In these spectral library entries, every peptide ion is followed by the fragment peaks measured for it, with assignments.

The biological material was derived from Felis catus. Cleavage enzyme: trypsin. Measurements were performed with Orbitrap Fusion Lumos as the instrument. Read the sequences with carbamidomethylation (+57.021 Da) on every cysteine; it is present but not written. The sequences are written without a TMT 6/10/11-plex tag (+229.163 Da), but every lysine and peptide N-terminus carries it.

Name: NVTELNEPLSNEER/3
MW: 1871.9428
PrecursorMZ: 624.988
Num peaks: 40
102.055 112 immonium E
110.071 81
175.119 169 y1
178.240 100
183.149 126
226.081 92
230.170 329 tag ion
263.663 103
304.161 142 y2
344.212 120 b1
376.276 125
402.254 72
415.286 71 a2
422.711 130 y7++
443.281 199 b2
515.272 117
526.317 99 b3-H2O
531.781 72
544.328 201 b3
547.247 79 y4
554.317 71
592.826 136
634.278 405 y5
645.376 109 a4
655.360 102 b4-H2O
671.366 112
673.371 999 b4
747.362 306 y6
786.454 360 b5
827.386 76 y7-NH3
844.414 948 y7
900.498 202 b6
955.448 144 y8-H2O
973.456 112 y8
1012.513 75 b7-NH3
1029.539 154 b7
1087.495 96 y9
1090.625 79
1091.636 152
1094.641 82
Reliability: almost certain, 99%